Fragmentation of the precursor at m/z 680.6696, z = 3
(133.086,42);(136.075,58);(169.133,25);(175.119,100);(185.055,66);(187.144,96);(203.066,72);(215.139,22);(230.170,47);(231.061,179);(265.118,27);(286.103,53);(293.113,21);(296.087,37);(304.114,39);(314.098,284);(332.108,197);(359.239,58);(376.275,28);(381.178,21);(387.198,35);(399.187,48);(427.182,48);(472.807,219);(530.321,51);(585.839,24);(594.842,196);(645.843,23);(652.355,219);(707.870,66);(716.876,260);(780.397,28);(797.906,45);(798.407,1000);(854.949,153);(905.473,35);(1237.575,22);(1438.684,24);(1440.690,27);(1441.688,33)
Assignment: DDTIYEDEDVK[TMT6plex]EAIR
ID confidence: confident
Modified residues: a TMT 6/10/11-plex tag on K11 | Chemical formula: C84[13C]4H139N20[15N]O34 | Theoretical neutral mass: 2038.9898 Da | Intensity explained: 86% | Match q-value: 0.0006 | Taxon: Homo sapiens | Residues the ladder does not order: V10-E12, A13-I14
Ion assignments: 798.407 y11^2; 314.098 b3-18; 716.876 y10^2; 652.355 y9^2; 472.807 y6^2; 332.108 b3; 594.842 y8^2; 231.061 b2; 854.949 y12^2; 175.119 y1; 187.144 int. TI-28; 203.066 a2; 707.870 y10-18^2; 359.239 y3; 136.075 immonium Y; 530.321 y7^2; 427.182 b4-18; 230.170 cleaved tag; 304.114 a3; 905.473 y13^2; 265.118 int. YE-28; 585.839 y8-18^2; 215.139 int. TI; 293.113 int. YE

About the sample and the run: Derived from Homo sapiens. Conditions of this sample: material: pituitary tumour tissue; clinical group: non-functioning pituitary tumour; extract: TiO2 phosphopeptide enrichment; tmt channels: non-invasive/non-recurrent (126), invasive (127, 129), recurrent (130); fraction: bRPLC fraction 12. The proteins had been digested by trypsin. Spectra were recorded on LTQ Orbitrap using HCD fragmentation.